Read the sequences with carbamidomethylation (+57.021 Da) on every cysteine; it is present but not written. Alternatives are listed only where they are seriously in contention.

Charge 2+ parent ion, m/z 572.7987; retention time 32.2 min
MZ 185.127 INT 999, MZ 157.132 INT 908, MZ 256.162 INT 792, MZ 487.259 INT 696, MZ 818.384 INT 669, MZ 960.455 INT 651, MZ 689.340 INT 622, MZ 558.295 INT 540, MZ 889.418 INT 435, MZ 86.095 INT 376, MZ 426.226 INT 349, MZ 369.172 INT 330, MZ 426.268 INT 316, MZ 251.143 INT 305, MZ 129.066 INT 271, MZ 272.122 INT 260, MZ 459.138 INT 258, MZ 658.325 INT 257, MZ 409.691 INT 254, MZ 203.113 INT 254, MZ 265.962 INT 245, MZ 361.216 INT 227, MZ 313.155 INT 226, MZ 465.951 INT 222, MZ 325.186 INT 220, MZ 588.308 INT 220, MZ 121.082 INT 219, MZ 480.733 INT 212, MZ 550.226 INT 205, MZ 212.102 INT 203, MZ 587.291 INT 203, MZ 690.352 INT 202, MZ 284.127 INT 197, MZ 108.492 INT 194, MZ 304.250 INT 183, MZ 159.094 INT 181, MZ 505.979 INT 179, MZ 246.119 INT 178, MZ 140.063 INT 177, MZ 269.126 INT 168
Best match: ALAAEMAPNTR
Conf.: probable, 90%
Modified residues: none; Formula: C47H81N15O16S; Calculated mass: 1143.5706 Da; Error: +10.7 ppm; Intensity explained: 59%; Bond coverage: 6 of 10; Protein match: Dehydrogenase/reductase SDR family member 4 (L484_013612, W9QX41)
Peak labels:
ion	m/z
imm L/I	86.095
a2	157.132
b2	185.127
internal-PN	212.102
b3	256.162
internal-AAE	272.122
y7++	409.691
y9++	480.733
y4	487.259
y5	558.295
b6	587.291
b7	658.325
y6	689.340
y7	818.384
y8	889.418
y9	960.455

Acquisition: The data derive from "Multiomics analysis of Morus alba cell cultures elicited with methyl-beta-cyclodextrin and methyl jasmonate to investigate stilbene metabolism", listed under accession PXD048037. This one is from Morus alba. Sample conditions: material: suspension culture cells; extract: total protein, phenol extraction, tryptic digest. Proteins were digested with trypsin. Note that the data were acquired on 6550 iFunnel Q-TOF LC/MS with CID fragmentation.